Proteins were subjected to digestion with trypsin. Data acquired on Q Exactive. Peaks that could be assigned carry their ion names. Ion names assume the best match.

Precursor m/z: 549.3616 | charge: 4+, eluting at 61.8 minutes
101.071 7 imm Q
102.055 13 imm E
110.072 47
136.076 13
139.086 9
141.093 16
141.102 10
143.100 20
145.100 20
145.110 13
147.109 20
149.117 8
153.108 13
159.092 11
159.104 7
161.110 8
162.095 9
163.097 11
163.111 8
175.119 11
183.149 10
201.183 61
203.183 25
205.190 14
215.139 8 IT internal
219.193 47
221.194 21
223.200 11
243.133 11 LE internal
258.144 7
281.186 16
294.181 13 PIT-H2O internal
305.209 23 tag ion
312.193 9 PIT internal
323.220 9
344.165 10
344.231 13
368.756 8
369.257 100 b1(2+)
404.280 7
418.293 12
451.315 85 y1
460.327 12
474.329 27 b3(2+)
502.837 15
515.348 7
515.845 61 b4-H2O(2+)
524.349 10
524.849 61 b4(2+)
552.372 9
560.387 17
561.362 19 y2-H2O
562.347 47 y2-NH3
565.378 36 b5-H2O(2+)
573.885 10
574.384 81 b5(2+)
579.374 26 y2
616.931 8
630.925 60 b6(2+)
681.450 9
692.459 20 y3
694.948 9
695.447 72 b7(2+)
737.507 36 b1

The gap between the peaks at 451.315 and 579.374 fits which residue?
The interval measures 128.059 and matches glutamine (Q), residue mass 128.059.

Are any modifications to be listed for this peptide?
Yes, report an iTRAQ 8-plex tag on the N-terminus, an iTRAQ 8-plex tag on K1 and an iTRAQ 8-plex tag on K11.

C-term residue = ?
It is lysine (K).

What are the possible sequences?
  (itraq8)-K(itraq8)PITVLEILQK(itraq8) | secure, 99%

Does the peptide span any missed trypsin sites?
None.